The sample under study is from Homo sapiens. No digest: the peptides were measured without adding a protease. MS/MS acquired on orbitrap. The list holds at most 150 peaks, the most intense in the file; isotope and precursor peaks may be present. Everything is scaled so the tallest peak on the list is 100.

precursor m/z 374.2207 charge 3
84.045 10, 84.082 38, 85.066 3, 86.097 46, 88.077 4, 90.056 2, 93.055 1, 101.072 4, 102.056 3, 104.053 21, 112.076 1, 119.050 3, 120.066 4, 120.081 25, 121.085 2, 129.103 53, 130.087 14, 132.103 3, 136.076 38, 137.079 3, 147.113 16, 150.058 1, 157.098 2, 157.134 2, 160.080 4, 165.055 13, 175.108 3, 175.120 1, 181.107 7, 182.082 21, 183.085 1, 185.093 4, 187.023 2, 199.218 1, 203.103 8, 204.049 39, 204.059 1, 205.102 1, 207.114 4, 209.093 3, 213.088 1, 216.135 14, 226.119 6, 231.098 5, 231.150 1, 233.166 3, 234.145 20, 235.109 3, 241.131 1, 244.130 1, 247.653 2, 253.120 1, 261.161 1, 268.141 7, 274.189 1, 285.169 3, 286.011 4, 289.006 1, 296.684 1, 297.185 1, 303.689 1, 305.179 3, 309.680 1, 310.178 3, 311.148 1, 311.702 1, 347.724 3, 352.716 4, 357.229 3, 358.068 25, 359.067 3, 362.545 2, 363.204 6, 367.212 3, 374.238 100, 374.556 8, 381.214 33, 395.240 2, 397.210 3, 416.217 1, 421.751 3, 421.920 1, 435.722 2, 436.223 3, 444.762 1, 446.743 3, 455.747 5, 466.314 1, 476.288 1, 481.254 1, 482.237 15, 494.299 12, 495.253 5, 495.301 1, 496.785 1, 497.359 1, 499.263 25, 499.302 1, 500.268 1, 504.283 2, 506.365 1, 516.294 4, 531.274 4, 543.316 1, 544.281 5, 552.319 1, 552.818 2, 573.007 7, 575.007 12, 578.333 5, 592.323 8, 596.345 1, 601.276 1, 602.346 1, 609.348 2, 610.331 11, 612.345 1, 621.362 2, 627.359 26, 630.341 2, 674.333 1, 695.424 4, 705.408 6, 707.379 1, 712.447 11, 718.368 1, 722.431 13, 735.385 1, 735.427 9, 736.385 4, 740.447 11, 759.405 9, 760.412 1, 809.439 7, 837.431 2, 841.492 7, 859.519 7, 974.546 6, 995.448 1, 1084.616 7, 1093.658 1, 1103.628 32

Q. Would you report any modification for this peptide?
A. The answer is no.

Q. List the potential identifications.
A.
  QRVDKIFSK: firm

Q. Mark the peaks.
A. imm(Q-NH3) = 84.045, imm(K-NH3) = 84.082, imm(L/I) = 86.097, a1 = 101.072, imm(F) = 120.081, imm(F) 13C = 121.085, y1-H2O = 129.103, y1-NH3 = 130.087, y1 = 147.113, y2-H2O = 216.135, y2 = 234.145, b4-H2O(2+) = 241.131, y4(2+) = 247.653, b2-NH3 = 268.141, b2 = 285.169, b5-H2O(2+) = 305.179, y5(2+) = 311.702, y3-H2O = 363.204, b3-NH3 = 367.212, y3 = 381.214, y4-H2O = 476.288, b4-H2O = 481.254, b4-NH3 = 482.237, y4 = 494.299, y4 13C = 495.301, b4 = 499.263, int. RVDK = 499.302, b4 13C = 500.268, int. DKIF = 504.283, b5-H2O = 609.348, b5-NH3 = 610.331, b5 = 627.359, a6 = 712.447, b6-H2O = 722.431, b6 = 740.447, b8 = 974.546

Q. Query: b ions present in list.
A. b2, b4, b5, b6 and b8.

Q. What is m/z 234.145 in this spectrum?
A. It is y2 at m/z 234.145: the last 2 residues (SK), charge 1+.

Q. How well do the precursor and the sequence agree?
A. The calculated m/z is 374.2206, so the error is +0.2 ppm.

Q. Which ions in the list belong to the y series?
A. y1, y2, y3, y4 and y5.